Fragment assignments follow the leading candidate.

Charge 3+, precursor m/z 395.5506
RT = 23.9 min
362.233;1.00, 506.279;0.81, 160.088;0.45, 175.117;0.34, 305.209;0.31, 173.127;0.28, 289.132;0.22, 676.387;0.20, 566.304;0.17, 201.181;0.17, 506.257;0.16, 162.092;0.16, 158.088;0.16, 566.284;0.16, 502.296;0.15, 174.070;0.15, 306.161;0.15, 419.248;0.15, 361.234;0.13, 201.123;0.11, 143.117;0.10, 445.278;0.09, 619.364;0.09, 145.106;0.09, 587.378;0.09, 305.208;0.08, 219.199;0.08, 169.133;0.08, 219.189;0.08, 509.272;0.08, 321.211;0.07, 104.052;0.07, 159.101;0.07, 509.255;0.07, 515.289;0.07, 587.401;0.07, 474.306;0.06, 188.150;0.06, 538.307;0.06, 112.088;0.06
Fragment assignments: imm. M at 104.052, imm. R-NH3 at 112.088, y1 at 175.117, int LS at 201.123, y2-NH3 at 289.132, y2 at 306.161, b1 at 362.233, y3 at 419.248, b3-CH4SO at 502.296, y4 at 506.279, b2 at 509.272, b3 at 566.284, y5 at 619.364, y6 at 676.387
First choice: (+304.21)-GM(+15.99)GLSLMR (0.99)
Modified residues: an iTRAQ 8-plex tag on the N-terminus and oxidation on M2
Calculated monoisotopic mass: 1183.6360 Da
Precursor error: -5.1 ppm
Bond coverage: 7 of 7
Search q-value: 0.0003
Precursor neutral mass: 1183.630 Da
Residues the ladder does not order: none

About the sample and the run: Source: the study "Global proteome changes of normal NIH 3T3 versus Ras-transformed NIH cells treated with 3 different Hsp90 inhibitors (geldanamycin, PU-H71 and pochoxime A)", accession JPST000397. Organism(s): Mus musculus. The enzyme used for digestion was trypsin. Measured on TripleTOF 5600.